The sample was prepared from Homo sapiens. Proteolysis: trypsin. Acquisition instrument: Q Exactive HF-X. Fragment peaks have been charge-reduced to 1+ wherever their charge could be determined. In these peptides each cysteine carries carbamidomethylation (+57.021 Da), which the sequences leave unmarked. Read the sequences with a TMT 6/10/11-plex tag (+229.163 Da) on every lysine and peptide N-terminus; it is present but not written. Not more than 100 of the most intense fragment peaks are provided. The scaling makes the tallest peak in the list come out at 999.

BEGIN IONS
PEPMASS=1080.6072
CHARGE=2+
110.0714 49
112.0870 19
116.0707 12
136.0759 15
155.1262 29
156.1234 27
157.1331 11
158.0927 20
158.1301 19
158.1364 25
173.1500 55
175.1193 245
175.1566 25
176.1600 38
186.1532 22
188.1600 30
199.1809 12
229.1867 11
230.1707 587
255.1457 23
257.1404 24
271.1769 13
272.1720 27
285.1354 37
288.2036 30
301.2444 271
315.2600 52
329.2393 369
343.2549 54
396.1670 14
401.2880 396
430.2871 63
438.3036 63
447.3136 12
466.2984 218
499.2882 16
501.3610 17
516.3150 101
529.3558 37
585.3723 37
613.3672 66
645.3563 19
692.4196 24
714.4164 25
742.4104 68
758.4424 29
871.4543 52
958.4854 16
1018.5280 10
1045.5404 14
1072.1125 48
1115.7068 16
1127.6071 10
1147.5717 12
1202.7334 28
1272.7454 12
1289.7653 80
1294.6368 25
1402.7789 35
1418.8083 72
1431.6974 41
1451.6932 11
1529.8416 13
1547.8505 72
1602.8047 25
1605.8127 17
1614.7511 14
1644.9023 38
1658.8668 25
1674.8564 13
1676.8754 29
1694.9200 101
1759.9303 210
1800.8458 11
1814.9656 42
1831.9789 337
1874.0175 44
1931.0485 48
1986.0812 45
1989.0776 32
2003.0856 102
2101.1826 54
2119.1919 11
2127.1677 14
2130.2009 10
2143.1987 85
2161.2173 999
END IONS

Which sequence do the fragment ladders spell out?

Converting the precursor at m/z 1080.6072 (2+) to neutral mass gives 2159.200 Da.

Series: y; read from: C-terminus; start: water plus a proton (19.018):
y1 175.1193: +156.1015 = R
y2 288.2036: +113.0843 = L/I
y3 401.2880: +113.0844 = L/I
y4 516.3150: +115.0270 = D
y5 645.3563: +129.0413 = E
y6 758.4424: +113.0861 = L/I
y7 1115.7068: +357.2644 = K(+229.16)
y8 1202.7334: +87.0266 = S
y9 1289.7653: +87.0319 = S
y10 1418.8083: +129.0430 = E
y11 1547.8505: +129.0422 = E
y12 1694.9200: +147.0695 = F
y13 1831.9789: +137.0589 = H
MH+ exceeds the last y ion by 328.23, corresponding to V with the terminal +229.16

Take a proton (1.007) as the start and read the b series from the N-terminus:
b1 329.2393: +328.2320 = V with the terminal +229.16
b2 466.2984: +137.0591 = H
b3 613.3672: +147.0688 = F
b4 742.4104: +129.0432 = E
b5 871.4543: +129.0439 = E
b6 958.4854: +87.0311 = S
b8 1402.7789: +444.2935 = a gap (could be K(+229.16) + S, in either order)
b10 1644.9023: +242.1234 = a gap (could be E + L/I, in either order)
b11 1759.9303: +115.0280 = D
Beyond the last b ion, up to the whole peptide (MH+, less water): 382.27 = an unassigned stretch

Sequence matched: VHFEESSKLEDLLR (theoretical mass 2159.199 Da). The masses do not tell L from I, so that choice is not read from the ladders.

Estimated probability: 0.99
Fragment matches: {"cleaved tag": 230.1707, "y3": 401.2880, "b1": 329.2393, "y13": 1831.9789, "a1": 301.2444, "y1": 175.1193, "b2": 466.2984, "b11": 1759.9303, "y4": 516.3150, "y12": 1694.9200, "y9": 1289.7653, "y11": 1547.8505, "y10": 1418.8083, "b4": 742.4104, "b3": 613.3672, "a2": 438.3036, "b5": 871.4543, "imm. H": 110.0714, "y13-NH3": 1814.9656, "b10": 1644.9023, "internal HF": 285.1354, "a3": 585.3723, "b8": 1402.7789, "y2": 288.2036, "y6": 758.4424, "y8": 1202.7334, "a4": 714.4164, "internal HF-CO": 257.1404, "y1-NH3": 158.0927, "y5": 645.3563, "imm. R-NH3": 112.0870, "y7": 1115.7068, "b6": 958.4854, "y4-NH3": 499.2882, "y2-NH3": 271.1769, "y11-H2O": 1529.8416, "y9-NH3": 1272.7454}